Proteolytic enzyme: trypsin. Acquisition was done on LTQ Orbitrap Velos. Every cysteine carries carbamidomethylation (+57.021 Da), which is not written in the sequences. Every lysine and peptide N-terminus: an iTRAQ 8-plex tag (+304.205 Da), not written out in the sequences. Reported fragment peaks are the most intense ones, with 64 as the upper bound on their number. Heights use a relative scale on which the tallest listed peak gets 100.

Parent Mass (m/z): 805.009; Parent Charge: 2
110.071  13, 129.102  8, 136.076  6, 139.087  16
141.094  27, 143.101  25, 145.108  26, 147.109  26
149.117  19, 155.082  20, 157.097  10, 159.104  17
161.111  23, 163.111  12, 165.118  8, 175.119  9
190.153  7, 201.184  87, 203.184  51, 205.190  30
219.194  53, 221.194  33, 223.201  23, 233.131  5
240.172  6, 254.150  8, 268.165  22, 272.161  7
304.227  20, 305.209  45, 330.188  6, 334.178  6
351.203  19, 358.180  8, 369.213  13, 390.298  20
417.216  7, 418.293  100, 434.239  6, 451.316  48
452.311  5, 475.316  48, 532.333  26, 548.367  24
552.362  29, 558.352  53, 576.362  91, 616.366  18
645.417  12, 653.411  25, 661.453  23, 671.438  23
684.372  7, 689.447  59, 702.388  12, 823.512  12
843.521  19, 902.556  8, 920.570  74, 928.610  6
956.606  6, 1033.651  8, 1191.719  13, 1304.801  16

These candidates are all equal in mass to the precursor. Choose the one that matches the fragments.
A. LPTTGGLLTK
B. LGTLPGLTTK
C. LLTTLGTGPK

Answer: B
Matched fragment ions of the b and y series: 4 for A, 13 for B and 4 for C.

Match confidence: 0.99
Assigned peaks: [(451.316, "y1"), (552.362, "y2"), (653.411, "y3"), (823.512, "y5"), (920.570, "y6"), (1033.651, "y7"), (1191.719, "y9"), (418.293, "b1"), (475.316, "b2"), (576.362, "b3"), (689.447, "b4"), (843.521, "b6"), (956.606, "b7"), (902.556, "y6-H2O"), (558.352, "b3-H2O"), (671.438, "b4-H2O"), (390.298, "a1"), (548.367, "a3"), (661.453, "a4"), (928.610, "a7"), (155.082, "internal-PG"), (254.150, "internal-GTL-H2O"), (268.165, "internal-LPG"), (272.161, "internal-GTL"), (369.213, "internal-GTLP"), (305.209, "whole tag")]